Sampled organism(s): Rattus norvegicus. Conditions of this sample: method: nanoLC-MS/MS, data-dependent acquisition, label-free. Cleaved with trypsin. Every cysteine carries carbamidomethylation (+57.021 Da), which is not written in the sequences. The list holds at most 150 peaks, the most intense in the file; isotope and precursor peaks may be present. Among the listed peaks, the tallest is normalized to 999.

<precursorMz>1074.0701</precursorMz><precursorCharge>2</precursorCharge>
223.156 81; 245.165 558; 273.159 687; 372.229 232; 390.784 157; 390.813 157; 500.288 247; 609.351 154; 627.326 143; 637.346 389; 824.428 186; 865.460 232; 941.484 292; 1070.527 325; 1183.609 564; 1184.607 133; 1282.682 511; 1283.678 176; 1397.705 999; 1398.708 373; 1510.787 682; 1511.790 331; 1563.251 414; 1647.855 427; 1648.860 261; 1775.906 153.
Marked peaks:
  245.17 a2
  273.16 b2
  372.23 b3
  500.29 b4
  609.35 a5
  627.33 y5
  637.35 b5
  824.43 y14++
  865.46 b7
  941.48 y8
  1070.53 y9
  1183.61 y10
  1184.61 y10 isotope
  1282.68 y11
  1283.68 y11 isotope
  1397.71 y12
  1398.71 y12 isotope
  1510.79 y13
  1511.79 y13 isotope
  1647.86 y14
  1648.86 y14 isotope
  1775.91 y15
Peptide candidates:
* [Delta:H(2)C(2)]-VFVQHIDVLENSLGFTFR: good, 90%
Mods: an acetaldehyde adduct on the N-terminus
Precursor mass error: +2.1 ppm
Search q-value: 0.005
Species: Rattus norvegicus
Order not shown by the fragments: V1-F2, N11-L13, G14-R18